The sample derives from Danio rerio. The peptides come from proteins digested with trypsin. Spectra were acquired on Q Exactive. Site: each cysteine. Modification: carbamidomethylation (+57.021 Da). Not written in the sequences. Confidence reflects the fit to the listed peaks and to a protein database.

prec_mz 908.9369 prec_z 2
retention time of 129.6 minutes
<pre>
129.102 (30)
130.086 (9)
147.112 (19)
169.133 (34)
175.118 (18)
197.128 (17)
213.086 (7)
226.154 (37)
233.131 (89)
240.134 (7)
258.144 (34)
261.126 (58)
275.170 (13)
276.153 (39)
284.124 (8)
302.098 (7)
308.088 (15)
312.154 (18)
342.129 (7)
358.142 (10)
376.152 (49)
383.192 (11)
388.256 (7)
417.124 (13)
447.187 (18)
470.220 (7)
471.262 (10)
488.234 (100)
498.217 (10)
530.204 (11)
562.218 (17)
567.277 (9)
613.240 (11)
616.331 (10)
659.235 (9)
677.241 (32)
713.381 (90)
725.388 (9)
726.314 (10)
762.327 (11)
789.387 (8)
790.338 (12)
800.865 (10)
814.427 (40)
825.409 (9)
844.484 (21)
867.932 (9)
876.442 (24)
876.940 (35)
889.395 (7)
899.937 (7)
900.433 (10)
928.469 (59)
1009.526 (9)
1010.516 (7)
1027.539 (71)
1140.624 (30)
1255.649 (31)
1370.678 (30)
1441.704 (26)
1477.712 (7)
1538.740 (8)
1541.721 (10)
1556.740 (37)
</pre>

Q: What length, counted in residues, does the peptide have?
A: Its length is 16 residues.

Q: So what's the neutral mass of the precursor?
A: That works out to 1815.859 Da: (m/z − 1.00728) × 2.

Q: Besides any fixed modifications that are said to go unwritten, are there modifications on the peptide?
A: Yes, modified as follows: oxidation on M1.

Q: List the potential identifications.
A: M[+15.9949]LDADDIVNTPKPDEK [near certain]

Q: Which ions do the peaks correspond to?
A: 129.102 (y1-H2O) | 130.086 (y1-NH3) | 147.112 (y1) | 197.128 (b2-CH4SO) | 213.086 (internal-PD) | 226.154 (internal-PK) | 233.131 (a2) | 258.144 (y2-H2O) | 261.126 (b2) | 276.153 (y2) | 302.098 (internal-DAD) | 312.154 (b3-CH4SO) | 342.129 (internal-PDE) | 358.142 (b3-H2O) | 376.152 (b3) | 383.192 (b4-CH4SO) | 417.124 (internal-DADD) | 447.187 (b4) | 470.220 (y4-H2O) | 488.234 (y4) | 498.217 (b5-CH4SO) | 562.218 (b5) | 567.277 (internal-PKPDE) | 613.240 (b6-CH4SO) | 616.331 (y5) | 659.235 (b6-H2O) | 677.241 (b6) | 713.381 (y6) | 814.427 (y7) | 876.940 (precursor-CH4SO++) | 889.395 (b8) | 928.469 (y8) | 1009.526 (y9-H2O) | 1010.516 (y9-NH3) | 1027.539 (y9) | 1140.624 (y10) | 1255.649 (y11) | 1370.678 (y12) | 1441.704 (y13) | 1477.712 (b14-CH4SO) | 1538.740 (y14-H2O) | 1541.721 (b14) | 1556.740 (y14)

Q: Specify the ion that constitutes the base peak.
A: The ion y4 accounts for m/z 488.234: the last 4 residues (PDEK), charge 1+.

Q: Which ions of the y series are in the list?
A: y1, y2, y4, y5, y6, y7, y8, y9, y10, y11, y12, y13 and y14.